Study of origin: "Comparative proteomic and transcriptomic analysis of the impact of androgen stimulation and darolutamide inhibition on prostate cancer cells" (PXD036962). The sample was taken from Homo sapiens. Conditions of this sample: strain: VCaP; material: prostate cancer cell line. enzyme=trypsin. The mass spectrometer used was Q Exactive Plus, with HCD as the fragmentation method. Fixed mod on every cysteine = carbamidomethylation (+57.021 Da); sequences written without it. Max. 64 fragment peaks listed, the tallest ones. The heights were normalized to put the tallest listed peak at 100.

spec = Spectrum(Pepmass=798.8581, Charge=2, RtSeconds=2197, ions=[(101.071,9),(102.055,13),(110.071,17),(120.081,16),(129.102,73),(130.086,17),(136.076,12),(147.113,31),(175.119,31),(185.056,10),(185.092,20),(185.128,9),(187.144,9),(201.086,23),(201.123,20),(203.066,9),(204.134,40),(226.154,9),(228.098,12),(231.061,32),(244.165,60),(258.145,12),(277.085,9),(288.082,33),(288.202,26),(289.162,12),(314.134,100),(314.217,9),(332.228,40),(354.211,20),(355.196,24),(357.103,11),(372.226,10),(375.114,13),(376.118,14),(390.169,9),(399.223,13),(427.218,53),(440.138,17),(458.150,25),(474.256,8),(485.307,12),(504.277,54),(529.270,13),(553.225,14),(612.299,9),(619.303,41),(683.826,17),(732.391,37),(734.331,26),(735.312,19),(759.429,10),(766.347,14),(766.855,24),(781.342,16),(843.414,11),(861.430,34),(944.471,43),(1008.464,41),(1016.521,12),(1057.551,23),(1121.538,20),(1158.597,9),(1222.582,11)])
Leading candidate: DDGSTLM[Oxidation]EIDGDKGK
Match probability: 0.99
Other candidates: -
Mods: oxidation on M7
Formula: C63H105N17O29S
Bond coverage: 12 of 14
Order not shown by the fragments: G11-D12
What each peak is:
imm. E: 102.055
y1-H2O: 129.102
y1-NH3: 130.086
y1: 147.113
a2: 203.066
y2: 204.134
b2: 231.061
b3: 288.082
y3-H2O: 314.217
y3: 332.228
b4-H2O: 357.103
b4: 375.114
int(LM[Oxidation]E): 390.169
b5-H2O: 458.150
y5: 504.277
y6: 619.303
y13^2+: 683.826
y7: 732.391
precursor-CH4SO^2+: 766.855
y8-H2O: 843.414
y8: 861.430
y9-CH4SO: 944.471
y9: 1008.464
y10-CH4SO: 1057.551
y10: 1121.538
y11-CH4SO: 1158.597